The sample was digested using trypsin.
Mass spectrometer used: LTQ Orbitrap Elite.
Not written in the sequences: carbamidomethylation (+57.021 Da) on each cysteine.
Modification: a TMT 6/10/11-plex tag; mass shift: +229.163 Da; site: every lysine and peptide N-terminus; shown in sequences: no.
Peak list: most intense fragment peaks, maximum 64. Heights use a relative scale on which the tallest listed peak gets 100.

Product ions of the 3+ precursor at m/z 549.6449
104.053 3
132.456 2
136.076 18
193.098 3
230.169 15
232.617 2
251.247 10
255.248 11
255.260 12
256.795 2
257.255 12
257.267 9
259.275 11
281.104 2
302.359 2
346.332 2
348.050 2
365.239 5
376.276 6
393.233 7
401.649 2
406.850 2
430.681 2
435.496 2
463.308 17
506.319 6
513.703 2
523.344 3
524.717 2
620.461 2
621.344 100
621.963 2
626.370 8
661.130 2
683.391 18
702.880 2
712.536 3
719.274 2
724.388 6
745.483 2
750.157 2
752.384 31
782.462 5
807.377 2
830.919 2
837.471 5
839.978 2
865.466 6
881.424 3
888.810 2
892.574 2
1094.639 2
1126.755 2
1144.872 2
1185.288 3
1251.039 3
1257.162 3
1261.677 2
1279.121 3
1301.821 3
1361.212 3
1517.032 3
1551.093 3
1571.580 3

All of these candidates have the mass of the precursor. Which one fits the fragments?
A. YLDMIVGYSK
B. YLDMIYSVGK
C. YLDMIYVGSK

Answer: A

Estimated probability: 0.99
What each peak is: 104.053 (Imm-M) | 136.076 (Imm-Y) | 230.169 (intact tag) | 365.239 (a1) | 376.276 (y1) | 393.233 (b1) | 463.308 (y2) | 506.319 (b2) | 621.344 (b3) | 626.370 (y3) | 683.391 (y4) | 724.388 (a4) | 752.384 (b4) | 782.462 (y5) | 837.471 (a5) | 865.466 (b5)